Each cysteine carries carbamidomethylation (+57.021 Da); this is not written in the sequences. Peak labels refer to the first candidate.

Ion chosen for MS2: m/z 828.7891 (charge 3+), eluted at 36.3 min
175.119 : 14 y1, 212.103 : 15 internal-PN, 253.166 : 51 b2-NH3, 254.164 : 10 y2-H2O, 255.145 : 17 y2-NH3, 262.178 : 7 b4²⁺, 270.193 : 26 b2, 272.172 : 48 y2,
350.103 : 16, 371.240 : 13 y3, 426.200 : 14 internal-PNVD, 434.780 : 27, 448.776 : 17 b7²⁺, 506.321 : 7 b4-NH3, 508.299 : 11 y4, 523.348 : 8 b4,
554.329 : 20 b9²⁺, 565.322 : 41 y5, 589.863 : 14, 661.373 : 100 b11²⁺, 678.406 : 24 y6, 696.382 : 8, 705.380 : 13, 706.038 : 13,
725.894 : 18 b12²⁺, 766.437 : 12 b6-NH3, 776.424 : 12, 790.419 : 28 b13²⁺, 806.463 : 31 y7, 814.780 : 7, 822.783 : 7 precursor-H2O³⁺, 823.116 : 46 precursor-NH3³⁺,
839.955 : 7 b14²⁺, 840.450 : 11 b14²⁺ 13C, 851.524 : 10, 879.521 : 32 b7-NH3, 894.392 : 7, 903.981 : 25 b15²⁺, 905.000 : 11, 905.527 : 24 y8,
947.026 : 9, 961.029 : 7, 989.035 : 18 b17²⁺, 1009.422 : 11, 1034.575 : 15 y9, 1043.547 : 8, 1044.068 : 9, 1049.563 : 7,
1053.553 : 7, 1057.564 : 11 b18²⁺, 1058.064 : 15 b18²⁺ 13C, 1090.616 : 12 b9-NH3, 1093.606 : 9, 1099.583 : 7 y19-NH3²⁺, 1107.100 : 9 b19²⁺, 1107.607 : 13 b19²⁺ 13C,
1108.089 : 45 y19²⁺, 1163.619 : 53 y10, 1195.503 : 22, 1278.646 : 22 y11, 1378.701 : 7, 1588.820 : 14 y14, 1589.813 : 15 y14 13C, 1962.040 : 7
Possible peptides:
1. LRPRPYLPNVDEEVQIGHVPR [0.99]
Molecular formula: C111H178N34O31 | Precursor mass error: +2.3 ppm | Matched intensity: 80% | Bonds covered: 15 of 20 | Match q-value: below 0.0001 | Protein's organism: Mus musculus

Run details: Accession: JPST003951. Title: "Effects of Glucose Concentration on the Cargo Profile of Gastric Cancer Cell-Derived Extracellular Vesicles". Taxonomy: Mus musculus. Sample conditions: strain: GAN-KP gastric cancer cells; material: extracellular vesicles from conditioned medium. Digest: trypsin. MS instrument: Q Exactive.